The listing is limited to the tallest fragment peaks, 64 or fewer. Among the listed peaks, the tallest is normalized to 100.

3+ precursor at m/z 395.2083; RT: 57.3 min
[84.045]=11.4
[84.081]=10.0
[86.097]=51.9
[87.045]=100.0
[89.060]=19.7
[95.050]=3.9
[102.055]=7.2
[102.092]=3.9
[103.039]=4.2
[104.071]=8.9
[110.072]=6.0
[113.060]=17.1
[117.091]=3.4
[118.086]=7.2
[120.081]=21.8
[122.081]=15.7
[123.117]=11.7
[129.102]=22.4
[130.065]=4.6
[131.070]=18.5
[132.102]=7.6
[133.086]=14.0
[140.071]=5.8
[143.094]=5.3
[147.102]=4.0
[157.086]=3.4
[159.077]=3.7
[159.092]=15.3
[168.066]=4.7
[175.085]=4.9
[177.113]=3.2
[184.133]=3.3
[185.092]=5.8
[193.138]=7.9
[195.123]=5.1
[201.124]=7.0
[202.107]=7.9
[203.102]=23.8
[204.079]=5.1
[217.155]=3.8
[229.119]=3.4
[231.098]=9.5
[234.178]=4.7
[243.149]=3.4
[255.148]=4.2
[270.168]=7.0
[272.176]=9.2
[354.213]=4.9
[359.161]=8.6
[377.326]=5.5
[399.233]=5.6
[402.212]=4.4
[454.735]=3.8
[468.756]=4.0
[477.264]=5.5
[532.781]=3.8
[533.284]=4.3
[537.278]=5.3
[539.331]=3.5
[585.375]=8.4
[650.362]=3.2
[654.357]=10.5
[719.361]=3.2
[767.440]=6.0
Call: TEWLDGKHVV
Reliability: 0.99
Molecular formula: C54H82N14O16 | Theoretical neutral mass: 1182.6033 Da | Matched intensity: 31% | Bonds covered: 7 of 9 | Source protein: Peptidyl-prolyl cis-trans isomerase A (PPIA, P62937) | Precursor neutral mass: 1182.603 Da
Fragment matches:
* 84.045 = E-H2O immonium
* 84.081 = K-NH3 immonium
* 86.097 = L/I immonium
* 102.055 = E immonium
* 110.072 = H immonium
* 118.086 = y1
* 159.092 = W immonium
* 203.102 = a2
* 217.155 = y2
* 231.098 = b2
* 270.168 = y5++
* 354.213 = y3
* 468.756 = y8-NH3++
* 477.264 = y8++
* 532.781 = y9-H2O++
* 533.284 = y9-H2O++ M+1
* 539.331 = y5
* 654.357 = y6
* 767.440 = y7

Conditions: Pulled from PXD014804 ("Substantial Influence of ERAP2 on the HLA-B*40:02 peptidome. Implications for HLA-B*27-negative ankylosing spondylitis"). The sample analysed here came from Homo sapiens. The sample: strain: HMy2.C1R transfected with HLA-B*40:02; material: B lymphoblastoid cells; extract: HLA class I-bound peptides (W6/32 immunoaffinity, acid elution). The peptides under study were measured in the absence of a protease digestion step. The instrument in this experiment was Q Exactive; ions were fragmented by HCD.